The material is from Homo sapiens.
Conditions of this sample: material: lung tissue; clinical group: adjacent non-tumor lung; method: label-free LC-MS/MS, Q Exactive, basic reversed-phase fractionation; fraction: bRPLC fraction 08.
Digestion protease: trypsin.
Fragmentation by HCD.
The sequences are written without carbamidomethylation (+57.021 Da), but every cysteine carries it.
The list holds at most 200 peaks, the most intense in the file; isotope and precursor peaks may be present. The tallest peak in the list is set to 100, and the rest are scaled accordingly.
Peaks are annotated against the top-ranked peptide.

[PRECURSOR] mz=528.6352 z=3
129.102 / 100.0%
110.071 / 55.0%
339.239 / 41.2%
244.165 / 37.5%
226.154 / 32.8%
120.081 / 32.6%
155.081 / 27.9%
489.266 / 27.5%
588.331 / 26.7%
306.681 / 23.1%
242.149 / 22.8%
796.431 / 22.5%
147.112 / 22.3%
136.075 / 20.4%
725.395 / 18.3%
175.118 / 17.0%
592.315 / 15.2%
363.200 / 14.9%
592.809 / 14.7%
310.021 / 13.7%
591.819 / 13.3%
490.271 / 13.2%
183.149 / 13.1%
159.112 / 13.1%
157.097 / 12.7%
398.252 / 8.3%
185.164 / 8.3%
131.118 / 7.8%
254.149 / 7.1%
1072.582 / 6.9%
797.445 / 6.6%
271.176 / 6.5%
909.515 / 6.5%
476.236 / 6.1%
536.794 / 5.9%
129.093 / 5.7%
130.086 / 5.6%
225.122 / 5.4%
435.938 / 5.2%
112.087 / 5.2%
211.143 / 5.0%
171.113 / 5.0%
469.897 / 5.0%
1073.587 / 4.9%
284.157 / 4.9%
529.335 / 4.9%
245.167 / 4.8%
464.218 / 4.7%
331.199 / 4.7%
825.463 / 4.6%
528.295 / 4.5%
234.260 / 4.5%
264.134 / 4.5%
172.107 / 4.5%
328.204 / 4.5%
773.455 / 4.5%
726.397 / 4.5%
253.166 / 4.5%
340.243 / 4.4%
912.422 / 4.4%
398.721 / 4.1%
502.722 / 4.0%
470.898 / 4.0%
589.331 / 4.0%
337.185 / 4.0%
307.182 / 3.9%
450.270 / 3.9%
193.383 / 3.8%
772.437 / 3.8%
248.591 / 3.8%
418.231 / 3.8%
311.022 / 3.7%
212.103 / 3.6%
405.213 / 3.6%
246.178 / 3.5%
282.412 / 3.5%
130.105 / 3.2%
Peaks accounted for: 129.10 y1-H2O+, 110.07 immonium H, 244.17 y2+, 226.15 y2-H2O+, 489.27 y5+, 588.33 y6+, 242.15 internal IQ, 796.43 y8+, 147.11 y1+, 136.08 immonium Y, 725.40 y7+, 592.32 y11-NH3++, 363.20 y7++, 591.82 y11-H2O++, 490.27 y5+ isotope, 157.10 y3-H2O++, 254.15 b2-NH3+, 1072.58 y10+, 271.18 b2+, 909.52 y9+, 536.79 y10++, 130.09 y1-NH3+, 171.11 internal VA, 1073.59 y10+ isotope, 245.17 y2+ isotope, 331.20 y3+, 172.11 b1+, 726.40 y7+ isotope, 253.17 b2-H2O+, 398.72 y8++, 589.33 y6+ isotope, 418.23 y4+, 405.21 internal IQY, 130.11 y1-H2O+ isotope
Peptide candidates:
1) (carb)-KVIQYLAHVASSPK (prob. 0.99)
Mass error: +0.4 ppm | Share of listed intensity explained: 60% | Neutral mass: 1582.884 Da